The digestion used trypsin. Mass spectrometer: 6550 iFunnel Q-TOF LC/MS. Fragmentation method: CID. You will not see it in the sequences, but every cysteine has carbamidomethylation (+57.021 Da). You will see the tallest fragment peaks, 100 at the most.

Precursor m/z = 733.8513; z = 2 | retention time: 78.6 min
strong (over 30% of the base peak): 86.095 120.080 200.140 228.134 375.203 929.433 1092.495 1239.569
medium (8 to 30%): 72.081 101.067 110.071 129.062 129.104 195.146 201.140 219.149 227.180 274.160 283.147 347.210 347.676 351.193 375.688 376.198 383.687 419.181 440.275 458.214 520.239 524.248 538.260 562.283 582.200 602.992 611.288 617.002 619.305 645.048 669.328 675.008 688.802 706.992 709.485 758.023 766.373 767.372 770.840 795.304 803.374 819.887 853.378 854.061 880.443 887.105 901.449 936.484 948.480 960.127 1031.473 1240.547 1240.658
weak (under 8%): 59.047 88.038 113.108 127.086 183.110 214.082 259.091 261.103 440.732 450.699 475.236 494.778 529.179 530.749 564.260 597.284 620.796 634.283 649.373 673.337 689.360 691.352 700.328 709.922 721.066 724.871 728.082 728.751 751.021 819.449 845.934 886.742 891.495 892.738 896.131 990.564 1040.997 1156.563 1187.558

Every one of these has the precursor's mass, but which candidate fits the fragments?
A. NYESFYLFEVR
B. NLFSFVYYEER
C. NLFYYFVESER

Final answer: C, NLFYYFVESER. For the b and y ions, the match counts are 0 for A, 4 for B and 10 for C.

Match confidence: near certain, 99%
Annotated peaks: 520.239 [y4], 619.305 [y5], 766.373 [y6], 383.687 [y6^2], 929.433 [y7], 1092.495 [y8], 1239.569 [y9], 228.134 [b2], 375.203 [b3], 538.260 [b4], 611.288 [y9-H2O^2], 200.140 [a2], 347.210 [a3], 72.081 [imm V], 86.095 [imm L/I], 120.080 [imm F]